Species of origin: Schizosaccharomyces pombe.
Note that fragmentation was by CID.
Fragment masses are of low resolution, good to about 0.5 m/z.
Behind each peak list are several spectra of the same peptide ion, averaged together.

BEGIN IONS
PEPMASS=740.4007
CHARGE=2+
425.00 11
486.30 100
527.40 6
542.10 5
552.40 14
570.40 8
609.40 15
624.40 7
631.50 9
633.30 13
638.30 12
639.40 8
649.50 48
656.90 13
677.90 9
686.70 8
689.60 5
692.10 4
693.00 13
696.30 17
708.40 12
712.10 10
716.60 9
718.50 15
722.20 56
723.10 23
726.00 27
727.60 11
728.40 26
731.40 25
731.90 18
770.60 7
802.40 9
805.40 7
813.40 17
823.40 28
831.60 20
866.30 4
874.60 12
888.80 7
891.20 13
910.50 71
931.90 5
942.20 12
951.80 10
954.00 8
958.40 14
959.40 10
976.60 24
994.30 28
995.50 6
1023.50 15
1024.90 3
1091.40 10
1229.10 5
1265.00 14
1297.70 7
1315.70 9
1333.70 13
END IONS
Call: TIELLSSSYPELK
Posterior probability: 99%
Alternative assignments: nothing close
Modifications: none
Formula: C67H110N14O23
Theoretical neutral mass: 1478.7868 Da
Share of listed intensity explained: 45%
Bonds covered: 8 of 12
From protein: Cell polarity protein mor2 (mor2, Q9HDV6)
Location: 1557-1569
Order not shown by the fragments: T1-I2, E3-L4, E11-L12
Fragment ions: 486.30 y4, 910.50 y8, 649.50 y5, 823.40 y7, 731.40 p-H2O²⁺, 976.60 b9-H2O, 831.60 b8, 813.40 b8-H2O, 1023.50 y9, 552.40 b5-H2O, 633.30 y11²⁺, 1333.70 b12, 1091.40 b10, 1315.70 b12-H2O, 570.40 b5, 624.40 y11-H2O²⁺, 805.40 y7-H2O